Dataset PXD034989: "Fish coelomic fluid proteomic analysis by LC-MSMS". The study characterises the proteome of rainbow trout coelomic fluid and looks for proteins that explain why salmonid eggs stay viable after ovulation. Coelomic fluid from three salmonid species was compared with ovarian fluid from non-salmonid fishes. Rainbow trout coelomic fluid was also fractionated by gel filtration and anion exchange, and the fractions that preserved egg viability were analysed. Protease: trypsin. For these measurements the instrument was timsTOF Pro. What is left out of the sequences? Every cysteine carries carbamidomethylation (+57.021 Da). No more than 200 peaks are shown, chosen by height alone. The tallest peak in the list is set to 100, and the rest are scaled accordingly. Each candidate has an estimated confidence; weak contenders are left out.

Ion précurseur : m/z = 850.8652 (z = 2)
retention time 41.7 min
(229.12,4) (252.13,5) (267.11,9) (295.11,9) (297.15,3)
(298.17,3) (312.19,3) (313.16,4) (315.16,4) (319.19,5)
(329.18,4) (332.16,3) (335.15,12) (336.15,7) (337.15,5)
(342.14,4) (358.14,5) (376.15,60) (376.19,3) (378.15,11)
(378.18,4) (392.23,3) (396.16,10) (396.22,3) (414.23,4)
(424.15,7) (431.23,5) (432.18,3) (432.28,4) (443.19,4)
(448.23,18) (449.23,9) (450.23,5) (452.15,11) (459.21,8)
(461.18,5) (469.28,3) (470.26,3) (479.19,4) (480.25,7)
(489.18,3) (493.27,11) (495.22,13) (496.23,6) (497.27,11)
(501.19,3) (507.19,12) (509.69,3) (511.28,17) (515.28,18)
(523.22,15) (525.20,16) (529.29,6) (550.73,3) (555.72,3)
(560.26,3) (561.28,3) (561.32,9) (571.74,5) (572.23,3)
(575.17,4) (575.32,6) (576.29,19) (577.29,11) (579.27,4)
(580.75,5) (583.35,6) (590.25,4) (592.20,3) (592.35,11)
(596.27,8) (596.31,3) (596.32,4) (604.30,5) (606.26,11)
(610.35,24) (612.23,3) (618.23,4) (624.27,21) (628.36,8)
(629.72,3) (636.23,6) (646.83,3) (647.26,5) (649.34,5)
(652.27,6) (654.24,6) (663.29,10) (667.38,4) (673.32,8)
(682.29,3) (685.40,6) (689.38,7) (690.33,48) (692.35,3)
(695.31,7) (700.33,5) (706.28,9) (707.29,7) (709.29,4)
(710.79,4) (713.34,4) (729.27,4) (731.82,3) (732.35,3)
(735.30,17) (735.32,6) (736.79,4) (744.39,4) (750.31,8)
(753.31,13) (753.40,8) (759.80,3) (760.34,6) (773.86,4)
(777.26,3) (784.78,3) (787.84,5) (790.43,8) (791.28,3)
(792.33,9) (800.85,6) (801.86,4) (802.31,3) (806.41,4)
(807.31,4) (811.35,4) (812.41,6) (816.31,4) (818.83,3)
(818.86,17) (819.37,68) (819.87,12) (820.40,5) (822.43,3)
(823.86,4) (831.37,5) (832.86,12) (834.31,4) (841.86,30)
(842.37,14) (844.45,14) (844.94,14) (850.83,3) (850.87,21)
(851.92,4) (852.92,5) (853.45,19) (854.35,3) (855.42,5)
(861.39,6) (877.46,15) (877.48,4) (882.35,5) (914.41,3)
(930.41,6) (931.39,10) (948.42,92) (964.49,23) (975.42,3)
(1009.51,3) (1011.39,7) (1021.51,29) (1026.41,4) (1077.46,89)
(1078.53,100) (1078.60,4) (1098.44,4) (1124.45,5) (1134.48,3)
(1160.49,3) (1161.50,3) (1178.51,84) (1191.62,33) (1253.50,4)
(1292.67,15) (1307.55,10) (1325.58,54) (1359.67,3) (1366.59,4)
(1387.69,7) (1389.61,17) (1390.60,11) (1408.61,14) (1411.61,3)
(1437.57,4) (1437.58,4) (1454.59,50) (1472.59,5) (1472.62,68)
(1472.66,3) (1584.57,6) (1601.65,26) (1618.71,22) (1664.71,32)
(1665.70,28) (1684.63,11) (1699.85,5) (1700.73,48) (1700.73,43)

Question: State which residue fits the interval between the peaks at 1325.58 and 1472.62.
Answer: A gap of 147.04 fits methionine (M) with oxidation, residue mass 147.04.

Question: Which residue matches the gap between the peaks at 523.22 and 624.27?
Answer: The interval measures 101.05 and matches threonine (T), residue mass 101.05.

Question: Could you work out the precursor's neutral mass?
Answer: That works out to 1699.716 Da: (m/z − 1.00728) × 2.

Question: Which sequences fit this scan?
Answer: VEM(ox)FTEEENQLCR (confidence 99%)

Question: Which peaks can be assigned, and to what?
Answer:
m/z 335.15: y2
m/z 448.23: y3
m/z 576.29: y4
m/z 690.33: y5
m/z 819.37: y6
m/z 948.42: y7
m/z 1077.46: y8
m/z 1178.51: y9
m/z 1325.58: y10
m/z 663.29: y10++
m/z 1472.62: y11
m/z 1601.65: y12
m/z 229.12: b2
m/z 376.15: b3
m/z 523.22: b4
m/z 624.27: b5
m/z 753.31: b6
m/z 882.35: b7
m/z 1011.39: b8
m/z 1253.50: b10
m/z 1366.59: b11
m/z 930.41: y7-H2O
m/z 931.39: y7-NH3
m/z 1160.49: y9-H2O
m/z 580.75: y9-H2O++
m/z 1408.61: y11-CH4SO
m/z 1454.59: y11-H2O
m/z 792.33: y12-H2O++
m/z 358.14: b3-H2O
m/z 606.26: b5-H2O
m/z 735.30: b6-H2O
m/z 495.22: a4
m/z 854.35: a7
m/z 818.86: precursor-CH4SO++
m/z 841.86: precursor-H2O++
m/z 1700.73: precursor
m/z 378.15: int. M(ox)FT-H2O
m/z 396.16: int. M(ox)FT
m/z 424.15: int. EM(ox)F
m/z 489.18: int. TEEE
m/z 501.19: int. EENQ
m/z 525.20: int. EM(ox)FT
m/z 449.23: y3 isotope
m/z 450.23: y3 2nd isotope
m/z 496.23: a4 isotope
m/z 577.29: y4 isotope
m/z 842.37: precursor-H2O++ isotope
m/z 1161.50: y9-H2O isotope

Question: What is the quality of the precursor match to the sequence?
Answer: Theoretical m/z 850.8664; mass error -1.4 ppm.

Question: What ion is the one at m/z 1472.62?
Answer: m/z 1472.62 is assigned as y11, that is, the last 11 residues (MFTEEENQLCR), charge 1+.

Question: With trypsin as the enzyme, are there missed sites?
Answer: Count: 0.

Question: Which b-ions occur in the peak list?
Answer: b2, b3, b4, b5, b6, b7, b8, b10 and b11.